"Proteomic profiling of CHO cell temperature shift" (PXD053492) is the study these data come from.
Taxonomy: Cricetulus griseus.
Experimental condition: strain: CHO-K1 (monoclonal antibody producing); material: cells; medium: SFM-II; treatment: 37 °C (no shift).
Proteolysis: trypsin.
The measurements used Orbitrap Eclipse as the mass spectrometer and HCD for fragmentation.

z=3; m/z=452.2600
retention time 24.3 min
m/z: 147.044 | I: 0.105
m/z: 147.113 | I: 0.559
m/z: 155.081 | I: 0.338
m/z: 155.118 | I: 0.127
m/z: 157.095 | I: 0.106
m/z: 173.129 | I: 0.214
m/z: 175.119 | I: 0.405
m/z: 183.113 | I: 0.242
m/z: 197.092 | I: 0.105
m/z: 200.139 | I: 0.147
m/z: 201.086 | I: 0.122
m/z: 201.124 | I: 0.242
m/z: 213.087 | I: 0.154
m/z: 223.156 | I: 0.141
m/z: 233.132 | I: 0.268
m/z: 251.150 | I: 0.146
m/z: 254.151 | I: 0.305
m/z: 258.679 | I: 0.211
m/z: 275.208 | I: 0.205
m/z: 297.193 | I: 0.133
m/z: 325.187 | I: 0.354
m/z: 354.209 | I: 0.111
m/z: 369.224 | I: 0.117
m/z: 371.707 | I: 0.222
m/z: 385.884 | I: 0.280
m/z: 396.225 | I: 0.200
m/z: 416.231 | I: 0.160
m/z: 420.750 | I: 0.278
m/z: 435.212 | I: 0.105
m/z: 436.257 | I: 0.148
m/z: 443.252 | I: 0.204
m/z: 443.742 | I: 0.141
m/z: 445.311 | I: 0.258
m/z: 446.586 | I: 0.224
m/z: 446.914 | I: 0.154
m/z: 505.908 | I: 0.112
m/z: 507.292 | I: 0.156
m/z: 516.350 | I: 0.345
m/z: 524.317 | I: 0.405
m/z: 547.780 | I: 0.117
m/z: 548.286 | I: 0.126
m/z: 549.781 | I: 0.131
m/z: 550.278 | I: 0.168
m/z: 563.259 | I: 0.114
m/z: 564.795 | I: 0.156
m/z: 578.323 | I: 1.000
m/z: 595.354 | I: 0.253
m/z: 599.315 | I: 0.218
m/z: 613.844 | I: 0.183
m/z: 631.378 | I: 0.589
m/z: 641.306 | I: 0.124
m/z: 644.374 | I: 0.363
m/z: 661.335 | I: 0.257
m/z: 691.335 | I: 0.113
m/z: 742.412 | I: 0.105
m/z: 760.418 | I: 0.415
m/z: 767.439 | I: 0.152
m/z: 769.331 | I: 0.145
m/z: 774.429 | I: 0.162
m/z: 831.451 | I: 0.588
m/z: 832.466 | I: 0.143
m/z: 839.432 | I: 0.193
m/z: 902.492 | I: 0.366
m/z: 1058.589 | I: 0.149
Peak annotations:
* 147.113 = y1
* 275.208 = y2
* 445.311 = y4
* 223.156 = y4++
* 516.350 = y5
* 258.679 = y5++
* 631.378 = y6
* 760.418 = y7
* 831.451 = y8
* 416.231 = y8++
* 902.492 = y9
* 1058.589 = y11
* 578.323 = y12++
* 385.884 = y12+++
* 613.844 = y13++
* 200.139 = b2
* 297.193 = b3
* 354.209 = b4
* 524.317 = b6
* 595.354 = b7
* 839.432 = b9
* 742.412 = y7-H2O
* 371.707 = y7-H2O++
* 183.113 = b2-NH3
* 436.257 = b5-NH3
* 507.292 = b6-NH3
* 254.151 = b6-NH3++
* 446.586 = precursor-NH3+++
* 155.081 = internal PG
* 157.095 = internal GV
* 201.086 = internal AE
* 325.187 = internal APGV
* 396.225 = internal PGVAA
Possible peptides:
1. KAPGVAAEDAGLKK (99%)
Elemental formula: C59H103N17O19; Calculated mass: 1353.7616 Da; Error: -2.5 ppm; Intensity explained: 63%; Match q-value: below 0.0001